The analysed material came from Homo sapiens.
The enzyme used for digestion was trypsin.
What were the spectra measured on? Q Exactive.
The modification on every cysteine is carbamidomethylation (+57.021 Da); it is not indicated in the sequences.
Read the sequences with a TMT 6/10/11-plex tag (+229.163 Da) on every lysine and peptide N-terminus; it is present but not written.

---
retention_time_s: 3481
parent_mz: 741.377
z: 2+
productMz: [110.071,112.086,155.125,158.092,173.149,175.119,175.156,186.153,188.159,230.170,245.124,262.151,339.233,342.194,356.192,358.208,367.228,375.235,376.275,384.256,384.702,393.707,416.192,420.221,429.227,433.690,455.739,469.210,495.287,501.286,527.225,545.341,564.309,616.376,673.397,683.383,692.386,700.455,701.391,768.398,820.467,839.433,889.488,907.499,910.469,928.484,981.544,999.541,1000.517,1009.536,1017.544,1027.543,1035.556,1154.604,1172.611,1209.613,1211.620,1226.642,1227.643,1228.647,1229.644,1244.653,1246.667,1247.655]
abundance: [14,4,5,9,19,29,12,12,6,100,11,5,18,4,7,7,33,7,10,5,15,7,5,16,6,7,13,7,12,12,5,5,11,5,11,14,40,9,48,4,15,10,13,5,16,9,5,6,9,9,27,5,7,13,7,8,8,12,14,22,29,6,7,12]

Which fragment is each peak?
mz,ion
110.071,Imm-H
112.086,Imm-R-NH3
158.092,y1-NH3
175.119,y1
230.170,intact tag
245.124,y2-NH3
262.151,y2
339.233,a1
358.208,y3-NH3
367.228,b1
375.235,y3
384.702,b5-H3PO4++
420.221,b6-H3PO4++
433.690,b5++
455.739,b7-H3PO4++
469.210,b6++
495.287,b2
545.341,y5
564.309,b3-H3PO4
616.376,y6
673.397,y7
692.386,parent-H3PO4++
768.398,b5-H3PO4
820.467,y8
839.433,b6-H3PO4
889.488,y9-H3PO4
910.469,b7-H3PO4
1009.536,b8-H3PO4
1017.544,y10-H3PO4

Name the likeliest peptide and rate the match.
HQS(+79.97)FGAAVLSR - confident, 99%

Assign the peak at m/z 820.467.
Peak at m/z 820.467, assigned y8: the last 8 residues (FGAAVLSR), charge 1+.

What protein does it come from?
Rho guanine nucleotide exchange factor 16 (ARHGEF16, Q5VV41), residues 105 to 115.